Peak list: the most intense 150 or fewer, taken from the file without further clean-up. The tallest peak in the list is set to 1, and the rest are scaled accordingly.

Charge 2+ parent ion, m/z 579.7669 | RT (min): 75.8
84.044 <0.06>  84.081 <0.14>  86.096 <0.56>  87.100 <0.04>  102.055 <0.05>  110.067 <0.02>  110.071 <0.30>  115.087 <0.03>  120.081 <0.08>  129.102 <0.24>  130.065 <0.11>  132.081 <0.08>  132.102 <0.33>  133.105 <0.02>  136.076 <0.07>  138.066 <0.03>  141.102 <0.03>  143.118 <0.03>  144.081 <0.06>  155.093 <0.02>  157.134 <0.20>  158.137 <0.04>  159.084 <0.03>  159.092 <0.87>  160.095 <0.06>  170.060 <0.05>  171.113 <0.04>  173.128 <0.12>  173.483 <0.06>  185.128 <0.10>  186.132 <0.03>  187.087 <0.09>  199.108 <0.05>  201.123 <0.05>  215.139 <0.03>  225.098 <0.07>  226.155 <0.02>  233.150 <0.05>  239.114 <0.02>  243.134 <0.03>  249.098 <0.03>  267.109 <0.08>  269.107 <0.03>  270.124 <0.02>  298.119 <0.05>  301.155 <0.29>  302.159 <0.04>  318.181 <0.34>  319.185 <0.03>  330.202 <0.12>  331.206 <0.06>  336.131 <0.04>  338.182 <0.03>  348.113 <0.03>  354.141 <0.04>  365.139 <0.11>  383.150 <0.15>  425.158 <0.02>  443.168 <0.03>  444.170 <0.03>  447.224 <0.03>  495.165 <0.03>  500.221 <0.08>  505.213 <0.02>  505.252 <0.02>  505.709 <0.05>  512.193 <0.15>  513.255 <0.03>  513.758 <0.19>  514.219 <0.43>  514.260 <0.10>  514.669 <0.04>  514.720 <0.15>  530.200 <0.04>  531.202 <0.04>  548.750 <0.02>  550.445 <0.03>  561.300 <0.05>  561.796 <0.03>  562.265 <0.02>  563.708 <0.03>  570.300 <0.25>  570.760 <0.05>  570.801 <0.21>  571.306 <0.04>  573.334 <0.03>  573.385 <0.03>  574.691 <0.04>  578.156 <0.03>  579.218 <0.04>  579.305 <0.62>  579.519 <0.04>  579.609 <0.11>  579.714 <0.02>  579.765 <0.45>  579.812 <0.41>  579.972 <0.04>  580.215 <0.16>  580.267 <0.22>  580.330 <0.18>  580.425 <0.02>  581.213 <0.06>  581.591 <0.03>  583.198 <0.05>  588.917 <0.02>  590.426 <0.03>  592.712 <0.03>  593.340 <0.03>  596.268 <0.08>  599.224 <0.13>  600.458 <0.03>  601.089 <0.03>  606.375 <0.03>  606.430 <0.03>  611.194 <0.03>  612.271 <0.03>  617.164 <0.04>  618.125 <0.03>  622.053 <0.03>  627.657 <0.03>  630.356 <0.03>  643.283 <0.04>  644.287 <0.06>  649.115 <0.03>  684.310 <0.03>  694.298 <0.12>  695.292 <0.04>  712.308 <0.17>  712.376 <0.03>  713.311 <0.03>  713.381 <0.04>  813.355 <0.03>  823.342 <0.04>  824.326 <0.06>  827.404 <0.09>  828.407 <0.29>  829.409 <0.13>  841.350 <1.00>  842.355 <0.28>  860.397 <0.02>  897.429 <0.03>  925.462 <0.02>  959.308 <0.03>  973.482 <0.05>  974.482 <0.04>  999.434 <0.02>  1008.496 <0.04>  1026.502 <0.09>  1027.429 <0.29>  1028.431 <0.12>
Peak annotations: 84.04 imm E-H2O, 86.10 imm L/I, 87.10 imm L/I iso1, 102.06 imm E, 110.07 imm H, 132.10 y1, 133.11 y1 iso1, 159.09 imm W, 160.10 imm W iso1, 173.13 int. SL-CO, 201.12 int. SL, 215.14 int. LE-CO, 239.11 int. HE-CO, 243.13 int. LE, 249.10 int. HE-H2O, 267.11 int. HE, 269.11 int. MH, 318.18 y2, 319.19 y2 iso1, 336.13 int. HES-H2O, 354.14 int. HES, 365.14 b3-H2O, 383.15 b3, 447.22 y3, 495.17 b4-NH3, 505.21 b8-H2O^2, 505.71 b8-NH3^2, 512.19 b4, 514.22 b8^2, 514.72 b8^2 iso1, 570.76 p-H2O^2, 579.77 p^2, 599.22 b5, 684.31 a6, 694.30 b6-H2O, 712.31 b6, 713.31 b6 iso1, 813.36 a7, 823.34 b7-H2O, 824.33 b7-NH3, 841.35 b7, 842.36 b7 iso1, 999.43 a8, 1027.43 b8, 1028.43 b8 iso1
Possible sequences:
- NMHESLEWL | 99%
Modified residues: none; Formula: C51H75N13O16S; Matched intensity: 49%; From protein: Exocyst complex component 4 (EXOC4, Q96A65); Protein's organism: Homo sapiens; Observed mass: 1157.519 Da

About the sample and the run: Taxonomy: Homo sapiens. Conditions of this sample: run type: fraction series; strain: SK-N-MC expressing HLA-A*02:01; material: cells; health: Ewing sarcoma; treatment: interferon gamma; dose: 100 IU/mL; time: 24 h; extract: HLA class I peptides (bb7.2 immunoprecipitation); fraction: 9. The peptides were analyzed without enzymatic digestion. Instrument used: Orbitrap Fusion. Fragmentation used: HCD.